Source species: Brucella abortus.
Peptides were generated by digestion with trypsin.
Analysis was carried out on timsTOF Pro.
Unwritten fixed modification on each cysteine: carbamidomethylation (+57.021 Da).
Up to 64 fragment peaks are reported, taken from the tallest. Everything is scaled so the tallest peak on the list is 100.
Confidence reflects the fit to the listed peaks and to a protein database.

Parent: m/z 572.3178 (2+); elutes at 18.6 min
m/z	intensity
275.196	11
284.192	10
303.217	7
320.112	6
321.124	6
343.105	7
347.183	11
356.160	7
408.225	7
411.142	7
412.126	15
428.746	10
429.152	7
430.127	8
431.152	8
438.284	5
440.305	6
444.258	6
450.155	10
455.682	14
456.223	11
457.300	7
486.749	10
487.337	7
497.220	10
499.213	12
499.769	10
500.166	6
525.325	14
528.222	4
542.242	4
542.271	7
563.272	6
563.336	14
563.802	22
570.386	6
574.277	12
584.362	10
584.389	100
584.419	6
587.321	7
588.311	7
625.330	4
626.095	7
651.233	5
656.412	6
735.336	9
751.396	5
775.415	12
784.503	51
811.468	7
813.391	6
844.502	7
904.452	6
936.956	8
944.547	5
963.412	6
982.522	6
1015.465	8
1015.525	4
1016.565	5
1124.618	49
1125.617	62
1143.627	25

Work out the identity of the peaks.
303.217 (y2), 343.105 (b3-NH3), 429.152 (b4-H2O), 438.284 (internal PALR), 487.337 (y4), 499.769 (y9-NH3^2+), 542.242 (b5-H2O), 563.802 (p-NH3^2+), 584.389 (y5), 784.503 (y7), 944.547 (y8), 1143.627 (p)

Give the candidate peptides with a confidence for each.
{"QACSLPALRK": "99%"}